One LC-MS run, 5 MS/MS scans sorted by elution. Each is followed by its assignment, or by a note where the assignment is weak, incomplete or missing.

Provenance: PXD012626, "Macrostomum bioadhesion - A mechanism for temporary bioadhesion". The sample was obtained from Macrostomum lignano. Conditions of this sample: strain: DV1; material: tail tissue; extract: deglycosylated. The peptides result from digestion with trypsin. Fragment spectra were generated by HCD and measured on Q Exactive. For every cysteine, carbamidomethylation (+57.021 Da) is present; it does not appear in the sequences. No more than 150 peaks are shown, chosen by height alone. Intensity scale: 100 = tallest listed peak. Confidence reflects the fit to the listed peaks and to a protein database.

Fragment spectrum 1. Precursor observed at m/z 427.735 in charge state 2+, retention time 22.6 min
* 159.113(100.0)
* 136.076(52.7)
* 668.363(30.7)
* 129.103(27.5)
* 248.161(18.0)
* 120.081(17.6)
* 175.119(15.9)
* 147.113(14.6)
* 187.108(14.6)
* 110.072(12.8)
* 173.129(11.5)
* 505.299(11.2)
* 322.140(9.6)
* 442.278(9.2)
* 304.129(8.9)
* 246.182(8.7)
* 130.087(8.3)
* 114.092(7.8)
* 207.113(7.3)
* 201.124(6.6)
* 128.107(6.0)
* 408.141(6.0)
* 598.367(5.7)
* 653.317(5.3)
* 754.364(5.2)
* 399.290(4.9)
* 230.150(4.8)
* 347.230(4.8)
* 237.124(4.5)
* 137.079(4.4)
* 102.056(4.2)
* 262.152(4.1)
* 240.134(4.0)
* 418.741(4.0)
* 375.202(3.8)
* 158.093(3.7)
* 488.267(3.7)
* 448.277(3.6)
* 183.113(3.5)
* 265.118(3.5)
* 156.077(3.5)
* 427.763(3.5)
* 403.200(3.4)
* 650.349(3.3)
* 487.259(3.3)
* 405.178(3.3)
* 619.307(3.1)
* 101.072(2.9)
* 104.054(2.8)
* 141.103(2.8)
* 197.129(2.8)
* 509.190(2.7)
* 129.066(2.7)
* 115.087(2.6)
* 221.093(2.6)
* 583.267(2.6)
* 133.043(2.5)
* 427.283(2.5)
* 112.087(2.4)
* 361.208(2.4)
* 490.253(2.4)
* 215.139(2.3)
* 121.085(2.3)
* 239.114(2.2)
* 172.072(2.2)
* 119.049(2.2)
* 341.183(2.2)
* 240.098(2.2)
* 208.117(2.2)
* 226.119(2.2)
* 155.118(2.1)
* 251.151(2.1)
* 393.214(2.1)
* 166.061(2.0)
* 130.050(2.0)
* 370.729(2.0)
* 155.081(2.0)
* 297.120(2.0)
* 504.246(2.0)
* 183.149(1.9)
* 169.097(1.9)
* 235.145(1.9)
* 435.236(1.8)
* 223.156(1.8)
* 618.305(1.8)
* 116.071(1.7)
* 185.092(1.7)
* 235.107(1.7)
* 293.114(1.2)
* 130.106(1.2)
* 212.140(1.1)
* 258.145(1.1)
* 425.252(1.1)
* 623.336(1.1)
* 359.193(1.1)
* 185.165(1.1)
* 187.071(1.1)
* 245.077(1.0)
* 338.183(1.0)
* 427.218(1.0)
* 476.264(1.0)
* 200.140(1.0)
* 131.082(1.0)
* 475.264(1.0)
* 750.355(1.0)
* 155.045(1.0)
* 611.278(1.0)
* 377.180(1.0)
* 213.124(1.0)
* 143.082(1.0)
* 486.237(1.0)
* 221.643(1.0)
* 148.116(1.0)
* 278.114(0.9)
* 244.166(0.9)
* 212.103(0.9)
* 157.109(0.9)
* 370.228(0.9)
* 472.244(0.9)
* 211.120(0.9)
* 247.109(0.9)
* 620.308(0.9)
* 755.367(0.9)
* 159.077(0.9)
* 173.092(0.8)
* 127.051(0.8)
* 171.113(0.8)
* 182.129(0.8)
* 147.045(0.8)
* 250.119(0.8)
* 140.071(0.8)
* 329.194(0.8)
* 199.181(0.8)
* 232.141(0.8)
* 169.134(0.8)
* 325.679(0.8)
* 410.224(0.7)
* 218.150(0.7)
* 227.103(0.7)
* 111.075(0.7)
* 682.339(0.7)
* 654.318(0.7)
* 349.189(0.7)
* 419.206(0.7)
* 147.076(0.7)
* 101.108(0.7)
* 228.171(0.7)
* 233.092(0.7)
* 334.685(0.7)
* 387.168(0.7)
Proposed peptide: SVYGTVTK
Confidence: 95%
Alternative assignments: n/a
Observed mass: 853.455 Da
Fragment ions:
147.113: y(1)
248.161: y(2)
347.230: y(3)
448.277: y(4)
505.299: y(5)
668.363: y(6)
334.685: y(6)++
187.108: b(2)
129.103: y(1)-H2O
130.087: y(1)-NH3
230.150: y(2)-H2O
650.349: y(6)-H2O
325.679: y(6)-H2O++
169.097: b(2)-H2O
159.113: a(2)
131.082: internal GT-CO
159.077: internal GT
173.129: internal TV-CO
183.113: internal TV-H2O
201.124: internal TV
221.093: internal YG
240.134: internal GTV-H2O
258.145: internal GTV
304.129: internal YGT-H2O
322.140: internal YGT
359.193: internal GTVT
101.108: Imm-K
136.076: Imm-Y
130.106: y(1)-H2O 13C
137.079: Imm-Y 13C
148.116: y(1) 13C

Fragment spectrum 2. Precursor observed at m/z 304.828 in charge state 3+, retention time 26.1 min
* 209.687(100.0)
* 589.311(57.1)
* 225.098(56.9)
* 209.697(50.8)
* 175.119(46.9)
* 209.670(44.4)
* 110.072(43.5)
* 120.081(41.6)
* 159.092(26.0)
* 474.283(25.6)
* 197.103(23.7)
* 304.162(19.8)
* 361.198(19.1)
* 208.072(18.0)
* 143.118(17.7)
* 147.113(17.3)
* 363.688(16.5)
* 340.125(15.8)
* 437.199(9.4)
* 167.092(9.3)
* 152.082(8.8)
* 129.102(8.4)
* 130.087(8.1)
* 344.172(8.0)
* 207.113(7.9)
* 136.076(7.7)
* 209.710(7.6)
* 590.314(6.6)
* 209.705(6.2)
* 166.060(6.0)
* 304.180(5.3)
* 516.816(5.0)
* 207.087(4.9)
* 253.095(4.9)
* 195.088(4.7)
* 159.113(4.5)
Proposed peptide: VSHDIWR
Confidence: 95%
Alternative assignments: n/a
Observed mass: 911.462 Da
Fragment ions:
175.119: y(1)
361.198: y(2)
474.283: y(3)
589.311: y(4)
363.688: y(5)++
344.172: y(2)-NH3
159.113: a(2)
340.125: internal SHD
110.072: Imm-H
159.092: Imm-W
590.314: y(4) 13C

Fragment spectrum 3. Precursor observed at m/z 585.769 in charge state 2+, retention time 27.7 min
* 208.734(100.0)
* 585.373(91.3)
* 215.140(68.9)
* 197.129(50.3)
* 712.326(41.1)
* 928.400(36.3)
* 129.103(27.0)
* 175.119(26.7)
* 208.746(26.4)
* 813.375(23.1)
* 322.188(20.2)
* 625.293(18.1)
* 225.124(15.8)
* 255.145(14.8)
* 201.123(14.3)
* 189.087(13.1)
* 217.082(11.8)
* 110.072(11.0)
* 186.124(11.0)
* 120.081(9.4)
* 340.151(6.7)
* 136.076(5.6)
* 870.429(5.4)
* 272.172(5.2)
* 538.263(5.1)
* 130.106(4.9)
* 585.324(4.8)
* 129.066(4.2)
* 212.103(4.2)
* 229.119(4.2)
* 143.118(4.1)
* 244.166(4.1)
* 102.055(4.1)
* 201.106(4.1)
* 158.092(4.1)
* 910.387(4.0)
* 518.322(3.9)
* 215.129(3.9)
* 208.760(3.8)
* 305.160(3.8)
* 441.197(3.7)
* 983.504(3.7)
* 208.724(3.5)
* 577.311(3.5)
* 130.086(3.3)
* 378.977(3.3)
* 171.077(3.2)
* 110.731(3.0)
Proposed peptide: EIDTSSSEFR
Confidence: 99%
Alternative assignments: n/a
Observed mass: 1169.523 Da
Fragment ions:
175.119: y(1)
322.188: y(2)
538.263: y(4)
625.293: y(5)
712.326: y(6)
813.375: y(7)
928.400: y(8)
158.092: y(1)-NH3
305.160: y(2)-NH3
910.387: y(8)-H2O
225.124: b(2)-H2O
340.151: b(3)-H2O
441.197: b(4)-H2O
102.055: a(1)
215.140: a(2)
171.077: internal TS-H2O
189.087: internal TS
201.123: internal ID-CO
217.082: internal DT
229.119: internal ID
120.081: Imm-F

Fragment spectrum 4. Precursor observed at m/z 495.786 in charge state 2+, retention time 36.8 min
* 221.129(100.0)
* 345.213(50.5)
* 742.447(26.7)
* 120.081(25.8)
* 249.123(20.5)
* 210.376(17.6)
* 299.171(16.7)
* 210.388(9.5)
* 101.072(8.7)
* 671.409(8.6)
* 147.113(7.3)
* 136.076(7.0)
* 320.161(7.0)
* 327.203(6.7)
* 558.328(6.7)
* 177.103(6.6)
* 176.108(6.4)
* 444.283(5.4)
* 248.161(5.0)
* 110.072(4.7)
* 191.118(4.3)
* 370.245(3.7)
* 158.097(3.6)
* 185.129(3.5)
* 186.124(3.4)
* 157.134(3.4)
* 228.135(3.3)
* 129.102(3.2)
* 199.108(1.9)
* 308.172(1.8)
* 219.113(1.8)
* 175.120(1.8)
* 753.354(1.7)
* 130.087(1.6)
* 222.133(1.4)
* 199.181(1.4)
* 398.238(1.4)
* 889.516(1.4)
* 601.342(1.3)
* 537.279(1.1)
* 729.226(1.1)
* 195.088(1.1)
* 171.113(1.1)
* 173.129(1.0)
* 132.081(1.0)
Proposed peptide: not identified
Observed mass: 989.557 Da

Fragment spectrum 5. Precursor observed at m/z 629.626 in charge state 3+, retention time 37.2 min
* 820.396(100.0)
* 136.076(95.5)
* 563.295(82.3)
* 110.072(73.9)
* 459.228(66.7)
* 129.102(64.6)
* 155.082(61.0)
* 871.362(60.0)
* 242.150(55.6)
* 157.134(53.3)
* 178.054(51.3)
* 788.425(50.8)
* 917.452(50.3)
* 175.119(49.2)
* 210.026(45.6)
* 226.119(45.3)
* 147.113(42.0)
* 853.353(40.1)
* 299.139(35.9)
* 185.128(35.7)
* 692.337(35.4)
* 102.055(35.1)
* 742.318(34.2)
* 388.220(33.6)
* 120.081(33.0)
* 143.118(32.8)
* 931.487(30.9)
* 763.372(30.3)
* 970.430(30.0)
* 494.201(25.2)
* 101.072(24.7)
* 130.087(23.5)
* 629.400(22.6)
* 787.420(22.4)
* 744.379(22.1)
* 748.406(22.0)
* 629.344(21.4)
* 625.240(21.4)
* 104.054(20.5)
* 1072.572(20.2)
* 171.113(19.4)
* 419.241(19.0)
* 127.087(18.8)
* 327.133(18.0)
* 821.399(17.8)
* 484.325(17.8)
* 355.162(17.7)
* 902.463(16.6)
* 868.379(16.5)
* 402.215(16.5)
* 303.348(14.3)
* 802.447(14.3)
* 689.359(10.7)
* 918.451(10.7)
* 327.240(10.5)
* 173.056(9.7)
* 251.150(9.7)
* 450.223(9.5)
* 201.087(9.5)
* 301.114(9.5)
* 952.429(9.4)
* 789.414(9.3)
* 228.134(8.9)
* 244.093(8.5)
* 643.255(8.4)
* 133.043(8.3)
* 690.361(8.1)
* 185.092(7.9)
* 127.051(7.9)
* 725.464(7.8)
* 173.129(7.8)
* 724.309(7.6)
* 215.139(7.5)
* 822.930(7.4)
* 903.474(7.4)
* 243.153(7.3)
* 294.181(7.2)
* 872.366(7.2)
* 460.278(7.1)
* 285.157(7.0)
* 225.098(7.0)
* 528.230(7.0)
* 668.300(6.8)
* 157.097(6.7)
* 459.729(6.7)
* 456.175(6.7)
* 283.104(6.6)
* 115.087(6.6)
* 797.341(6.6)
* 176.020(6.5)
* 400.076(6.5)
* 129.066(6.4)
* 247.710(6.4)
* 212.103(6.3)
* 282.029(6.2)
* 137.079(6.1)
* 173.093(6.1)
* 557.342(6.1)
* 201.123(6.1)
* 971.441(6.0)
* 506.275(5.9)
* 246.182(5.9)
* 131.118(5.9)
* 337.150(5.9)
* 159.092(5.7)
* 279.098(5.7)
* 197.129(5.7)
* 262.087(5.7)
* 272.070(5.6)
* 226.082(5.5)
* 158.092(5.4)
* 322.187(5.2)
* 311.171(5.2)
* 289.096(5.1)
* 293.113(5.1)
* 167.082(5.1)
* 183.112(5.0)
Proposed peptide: ETGSHMVEVPGAEGSPFR
Confidence: 90%
Alternative assignments: n/a
Observed mass: 1885.856 Da
Fragment ions:
175.119: y(1)
322.187: y(2)
419.241: y(3)
506.275: y(4)
563.295: y(5)
692.337: y(6)
763.372: y(7)
820.396: y(8)
917.452: y(9)
459.228: y(9)++
643.255: b(6)
742.318: b(7)
871.362: b(8)
970.430: b(9)
158.092: y(1)-NH3
402.215: y(3)-NH3
450.223: y(9)-H2O++
494.201: b(5)-H2O
625.240: b(6)-H2O
724.309: b(7)-H2O
853.353: b(8)-H2O
952.429: b(9)-H2O
102.055: a(1)
226.119: internal PGA
355.162: internal PGAE
104.054: Imm-M
110.072: Imm-H
120.081: Imm-F
459.729: y(9)++ 13C
821.399: y(8) 13C
872.366: b(8) 13C
918.451: y(9) 13C
971.441: b(9) 13C